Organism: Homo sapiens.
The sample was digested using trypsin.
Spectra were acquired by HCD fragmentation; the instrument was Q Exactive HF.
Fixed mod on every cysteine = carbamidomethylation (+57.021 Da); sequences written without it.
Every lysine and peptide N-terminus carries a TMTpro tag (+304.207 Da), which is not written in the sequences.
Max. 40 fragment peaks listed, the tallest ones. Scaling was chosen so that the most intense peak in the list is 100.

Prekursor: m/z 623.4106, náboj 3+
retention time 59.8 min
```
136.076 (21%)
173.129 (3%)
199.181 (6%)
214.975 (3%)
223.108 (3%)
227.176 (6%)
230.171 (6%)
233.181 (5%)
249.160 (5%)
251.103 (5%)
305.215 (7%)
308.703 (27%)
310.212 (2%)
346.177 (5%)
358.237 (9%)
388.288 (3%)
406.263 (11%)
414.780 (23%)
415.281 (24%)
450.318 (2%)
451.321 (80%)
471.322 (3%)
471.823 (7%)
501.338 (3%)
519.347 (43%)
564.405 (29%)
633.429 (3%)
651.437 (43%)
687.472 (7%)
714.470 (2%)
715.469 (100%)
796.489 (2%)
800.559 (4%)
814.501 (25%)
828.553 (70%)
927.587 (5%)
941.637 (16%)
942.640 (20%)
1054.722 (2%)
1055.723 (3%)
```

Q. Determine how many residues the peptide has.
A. It has 11 residues.

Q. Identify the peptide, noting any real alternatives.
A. TLPVLLLYSIK, near certain

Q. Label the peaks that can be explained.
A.
ion	m/z
Y immonium	136.076
int. LL-CO	199.181
int. YS-CO	223.108
int. LL	227.176
int. YS	251.103
whole tag	305.215
int. LPV	310.212
b1	406.263
y1	451.321
b2-H2O	501.338
b2	519.347
y2	564.405
y3-H2O	633.429
y3	651.437
a4	687.472
b4	715.469
y4-H2O	796.489
a5	800.559
y4	814.501
b5	828.553
y5	927.587
b6	941.637
b7	1054.722

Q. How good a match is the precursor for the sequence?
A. Against the calculated m/z of 623.4087, the error is +3.0 ppm.

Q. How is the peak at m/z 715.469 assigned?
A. mz=715.469; ion=b4; description=the first 4 residues (TLPV), charge 1+